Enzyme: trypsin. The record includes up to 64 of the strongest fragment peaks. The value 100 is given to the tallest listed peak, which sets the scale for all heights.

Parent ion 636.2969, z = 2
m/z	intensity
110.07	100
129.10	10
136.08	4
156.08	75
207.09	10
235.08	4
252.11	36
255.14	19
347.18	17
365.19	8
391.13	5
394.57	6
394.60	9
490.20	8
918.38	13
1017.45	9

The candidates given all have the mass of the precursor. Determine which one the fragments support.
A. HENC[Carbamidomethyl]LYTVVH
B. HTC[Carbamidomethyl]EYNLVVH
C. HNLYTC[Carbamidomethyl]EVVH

Answer: C (HNLYTC[Carbamidomethyl]EVVH).

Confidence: 0.99
Labelled peaks:
mz,ion
110.07,imm. H
136.08,imm. Y
156.08,y1+
235.08,b2-NH3+
252.11,b2+
255.14,y2+
347.18,b3-H2O+
365.19,b3+
391.13,int TC[Carbamidomethyl]E
490.20,int TC[Carbamidomethyl]EV
918.38,b7+
1017.45,b8+